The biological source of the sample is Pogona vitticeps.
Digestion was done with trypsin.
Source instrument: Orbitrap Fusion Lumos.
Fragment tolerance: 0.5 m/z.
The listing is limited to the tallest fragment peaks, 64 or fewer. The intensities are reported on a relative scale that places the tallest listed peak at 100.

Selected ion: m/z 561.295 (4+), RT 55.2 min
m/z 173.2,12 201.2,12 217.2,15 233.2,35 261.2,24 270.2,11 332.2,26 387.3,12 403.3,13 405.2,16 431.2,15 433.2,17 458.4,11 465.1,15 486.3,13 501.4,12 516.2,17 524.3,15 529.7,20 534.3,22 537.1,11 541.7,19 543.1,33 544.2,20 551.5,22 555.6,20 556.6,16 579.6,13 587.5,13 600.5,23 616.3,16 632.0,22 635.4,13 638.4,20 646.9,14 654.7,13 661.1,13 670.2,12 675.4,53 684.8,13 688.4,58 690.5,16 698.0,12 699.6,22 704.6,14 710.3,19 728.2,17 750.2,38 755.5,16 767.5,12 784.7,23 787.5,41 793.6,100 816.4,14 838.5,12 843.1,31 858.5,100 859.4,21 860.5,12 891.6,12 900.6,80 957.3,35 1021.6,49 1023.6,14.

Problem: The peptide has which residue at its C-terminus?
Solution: K, that is, lysine.

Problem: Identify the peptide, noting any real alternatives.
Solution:
#1 LSEIDVSTEGVKGAKSFFEAK - 99%

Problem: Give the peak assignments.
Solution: 793.6 -> y15(2+), 900.6 -> y17(2+), 1021.6 -> y19(2+), 750.2 -> y14(2+), 957.3 -> y18(2+), 843.1 -> y16(2+), 699.6 -> y13(2+) or b20(3+), 710.3 -> y6-H2O or y20(3+), 728.2 -> y6, 516.2 -> b10(2+), 201.2 -> b2, 838.5 -> y7-H2O, 173.2 -> a2